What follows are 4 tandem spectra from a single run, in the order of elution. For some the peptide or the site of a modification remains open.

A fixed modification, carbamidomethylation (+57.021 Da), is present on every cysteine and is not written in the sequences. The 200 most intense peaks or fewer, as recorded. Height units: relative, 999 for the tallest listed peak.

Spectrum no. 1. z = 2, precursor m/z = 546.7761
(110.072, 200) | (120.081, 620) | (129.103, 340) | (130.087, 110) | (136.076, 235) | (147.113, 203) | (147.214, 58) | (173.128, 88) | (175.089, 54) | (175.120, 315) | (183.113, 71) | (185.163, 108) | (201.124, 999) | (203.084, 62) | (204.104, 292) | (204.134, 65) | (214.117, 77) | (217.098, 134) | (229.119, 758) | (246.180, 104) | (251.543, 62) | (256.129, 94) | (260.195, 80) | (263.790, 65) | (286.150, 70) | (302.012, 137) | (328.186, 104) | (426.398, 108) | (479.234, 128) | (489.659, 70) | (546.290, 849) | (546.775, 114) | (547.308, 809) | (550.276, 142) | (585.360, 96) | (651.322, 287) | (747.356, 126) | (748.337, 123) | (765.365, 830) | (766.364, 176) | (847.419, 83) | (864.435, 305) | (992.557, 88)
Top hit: DLVNTANW(kyn)R (fairly confident)
Ions assigned: y1 at 175.120 | a2 at 201.124 | internal-VN at 214.117 | b2 at 229.119 | b3 at 328.186 | y3 at 479.234 | p²⁺ at 546.775 | y4 at 550.276 | y5 at 651.322 | y6-H2O at 747.356 | y6-NH3 at 748.337 | y6 at 765.365 | y6 iso1 at 766.364 | y7 at 864.435

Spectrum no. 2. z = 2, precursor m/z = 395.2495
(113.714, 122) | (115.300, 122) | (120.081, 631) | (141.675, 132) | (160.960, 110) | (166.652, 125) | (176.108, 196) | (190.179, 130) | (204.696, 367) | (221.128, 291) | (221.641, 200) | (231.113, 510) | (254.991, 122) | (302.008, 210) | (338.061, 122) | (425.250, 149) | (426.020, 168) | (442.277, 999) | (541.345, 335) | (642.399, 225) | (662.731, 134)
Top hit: unknown

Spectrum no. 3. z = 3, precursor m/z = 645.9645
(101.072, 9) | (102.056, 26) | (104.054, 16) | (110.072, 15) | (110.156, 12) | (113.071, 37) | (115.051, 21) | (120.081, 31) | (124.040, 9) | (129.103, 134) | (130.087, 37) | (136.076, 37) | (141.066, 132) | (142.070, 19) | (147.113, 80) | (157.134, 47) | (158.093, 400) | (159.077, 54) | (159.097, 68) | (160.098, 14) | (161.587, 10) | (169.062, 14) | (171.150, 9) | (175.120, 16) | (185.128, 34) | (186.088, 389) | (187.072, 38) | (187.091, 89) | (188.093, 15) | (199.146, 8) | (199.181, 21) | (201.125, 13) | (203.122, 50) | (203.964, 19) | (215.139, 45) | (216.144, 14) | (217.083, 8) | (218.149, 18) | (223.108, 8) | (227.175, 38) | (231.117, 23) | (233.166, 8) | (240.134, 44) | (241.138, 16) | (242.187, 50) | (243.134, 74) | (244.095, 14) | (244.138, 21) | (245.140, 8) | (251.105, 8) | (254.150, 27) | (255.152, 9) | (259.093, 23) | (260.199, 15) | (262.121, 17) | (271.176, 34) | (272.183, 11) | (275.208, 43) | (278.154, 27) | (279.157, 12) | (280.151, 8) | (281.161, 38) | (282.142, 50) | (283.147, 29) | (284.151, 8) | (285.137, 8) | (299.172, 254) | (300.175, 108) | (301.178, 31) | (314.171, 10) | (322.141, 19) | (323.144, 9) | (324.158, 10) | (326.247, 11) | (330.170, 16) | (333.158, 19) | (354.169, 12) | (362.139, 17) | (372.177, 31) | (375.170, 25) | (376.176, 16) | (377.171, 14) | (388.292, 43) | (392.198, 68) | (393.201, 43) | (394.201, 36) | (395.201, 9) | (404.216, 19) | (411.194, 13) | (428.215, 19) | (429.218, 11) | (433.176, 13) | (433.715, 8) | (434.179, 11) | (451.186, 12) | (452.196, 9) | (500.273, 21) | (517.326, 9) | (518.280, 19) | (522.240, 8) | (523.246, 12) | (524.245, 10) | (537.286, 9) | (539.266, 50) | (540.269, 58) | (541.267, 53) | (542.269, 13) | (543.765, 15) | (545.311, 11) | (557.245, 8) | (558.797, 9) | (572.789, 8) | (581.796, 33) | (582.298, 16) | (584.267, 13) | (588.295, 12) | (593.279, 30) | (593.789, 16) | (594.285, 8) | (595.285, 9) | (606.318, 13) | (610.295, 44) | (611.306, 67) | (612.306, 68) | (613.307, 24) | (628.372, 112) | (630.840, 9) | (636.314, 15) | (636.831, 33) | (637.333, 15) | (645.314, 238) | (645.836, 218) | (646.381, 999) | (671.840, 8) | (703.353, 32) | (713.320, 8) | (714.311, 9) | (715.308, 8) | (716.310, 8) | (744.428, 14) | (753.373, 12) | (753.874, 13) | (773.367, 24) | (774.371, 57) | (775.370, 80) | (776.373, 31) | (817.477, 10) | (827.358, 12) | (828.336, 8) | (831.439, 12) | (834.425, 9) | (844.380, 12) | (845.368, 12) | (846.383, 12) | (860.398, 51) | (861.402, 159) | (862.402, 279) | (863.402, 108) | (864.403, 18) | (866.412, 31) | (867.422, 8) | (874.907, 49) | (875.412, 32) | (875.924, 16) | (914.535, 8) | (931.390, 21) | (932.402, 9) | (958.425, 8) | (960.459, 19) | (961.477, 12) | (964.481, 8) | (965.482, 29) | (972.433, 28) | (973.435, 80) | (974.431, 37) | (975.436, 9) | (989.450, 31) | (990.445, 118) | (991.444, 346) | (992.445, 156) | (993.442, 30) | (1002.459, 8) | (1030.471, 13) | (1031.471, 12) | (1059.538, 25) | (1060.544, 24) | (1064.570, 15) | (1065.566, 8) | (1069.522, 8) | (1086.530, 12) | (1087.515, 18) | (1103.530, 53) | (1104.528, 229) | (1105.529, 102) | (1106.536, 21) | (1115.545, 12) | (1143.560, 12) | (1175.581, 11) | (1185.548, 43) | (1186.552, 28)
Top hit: GEGGEYMCHAVNIIGEAK at M+1 (leaning)
Ions assigned: imm E at 102.056 | imm M at 104.054 | imm H at 110.072 | y1-H2O at 129.103 | y1-NH3 at 130.087 | imm Y at 136.076 | y1 at 147.113 | a2 at 159.077 | b2-H2O at 169.062 | b2 at 187.072 | y2-NH3 at 201.125 | y2 at 218.149 | b3 at 244.095 | y3-NH3 at 330.170 | y4 at 404.216 | y5-NH3 at 500.273 | y11²⁺ at 606.318 | y12²⁺ at 671.840 | y7 at 744.428 | y13²⁺ at 753.373 | y13²⁺ iso1 at 753.874 | y16-NH3²⁺ at 866.412 | y16²⁺ at 874.907 | y16²⁺ iso1 at 875.412 | y9 at 914.535

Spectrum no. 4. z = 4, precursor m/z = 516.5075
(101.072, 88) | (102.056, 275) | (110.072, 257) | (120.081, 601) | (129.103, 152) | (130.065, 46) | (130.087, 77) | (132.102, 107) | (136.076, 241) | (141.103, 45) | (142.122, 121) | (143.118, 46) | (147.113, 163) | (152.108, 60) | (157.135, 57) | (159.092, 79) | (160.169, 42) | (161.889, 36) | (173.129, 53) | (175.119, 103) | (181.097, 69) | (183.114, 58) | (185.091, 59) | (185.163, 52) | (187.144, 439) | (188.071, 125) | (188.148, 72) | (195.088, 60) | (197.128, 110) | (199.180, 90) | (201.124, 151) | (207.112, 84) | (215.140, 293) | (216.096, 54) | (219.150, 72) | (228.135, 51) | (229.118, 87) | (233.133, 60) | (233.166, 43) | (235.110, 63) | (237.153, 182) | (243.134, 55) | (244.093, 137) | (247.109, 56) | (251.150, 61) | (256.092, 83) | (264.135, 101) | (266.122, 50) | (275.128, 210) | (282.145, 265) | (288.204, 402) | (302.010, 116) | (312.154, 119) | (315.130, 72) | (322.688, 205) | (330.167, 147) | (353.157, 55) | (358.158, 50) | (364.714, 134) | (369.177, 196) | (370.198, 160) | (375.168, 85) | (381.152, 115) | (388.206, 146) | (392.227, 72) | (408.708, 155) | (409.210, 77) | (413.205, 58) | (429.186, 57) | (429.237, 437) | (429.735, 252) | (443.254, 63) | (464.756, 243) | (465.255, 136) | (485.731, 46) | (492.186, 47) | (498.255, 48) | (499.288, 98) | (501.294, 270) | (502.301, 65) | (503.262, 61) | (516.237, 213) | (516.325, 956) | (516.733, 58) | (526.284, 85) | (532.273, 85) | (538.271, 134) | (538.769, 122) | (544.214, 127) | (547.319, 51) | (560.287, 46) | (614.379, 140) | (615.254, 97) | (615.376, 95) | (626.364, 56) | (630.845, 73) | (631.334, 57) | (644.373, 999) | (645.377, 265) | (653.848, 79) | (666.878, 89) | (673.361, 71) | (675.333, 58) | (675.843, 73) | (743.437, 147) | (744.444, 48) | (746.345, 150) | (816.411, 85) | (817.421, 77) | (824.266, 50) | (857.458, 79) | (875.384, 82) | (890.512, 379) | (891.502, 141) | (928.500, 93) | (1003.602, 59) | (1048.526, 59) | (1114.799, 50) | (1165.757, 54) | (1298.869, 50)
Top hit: HHLIINEAM(ox)LEDAGHYAL (confident)
Ions assigned: imm E at 102.056 | imm H at 110.072 | y1 at 132.102 | imm Y at 136.076 | internal-DAG at 244.093 | b4²⁺ at 251.150 | internal-AGH at 266.122 | b2 at 275.128 | internal-NEA at 315.130 | internal-LED at 358.158 | b6²⁺ at 364.714 | b3-H2O at 370.198 | internal-DAGH at 381.152 | b3 at 388.206 | y8-H2O²⁺ at 429.186 | b7²⁺ at 429.237 | b7²⁺ iso1 at 429.735 | b8²⁺ at 464.756 | b8²⁺ iso1 at 465.255 | y9-H2O²⁺ at 485.731 | b4 at 501.294 | b4 iso1 at 502.301 | y4 at 503.262 | b9²⁺ at 538.271 | b9²⁺ iso1 at 538.769 | y5 at 560.287 | b5 at 614.379 | y7 at 746.345 | b7 at 857.458 | y8 at 875.384 | b8 at 928.500

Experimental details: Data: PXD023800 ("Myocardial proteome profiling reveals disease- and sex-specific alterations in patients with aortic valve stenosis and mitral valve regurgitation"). The sample originates from Homo sapiens. SDS lysis, bead homogenisation, SP3 clean-up, trypsin/LysC digestion, StageTips; pooled peptide reference; nanoLC C18 200-min gradient; Q Exactive HF-X Top20 DDA (reference) or Orbitrap Fusion (individual samples); label-free. The peptides result from digestion with trypsin. Frag. method: HCD.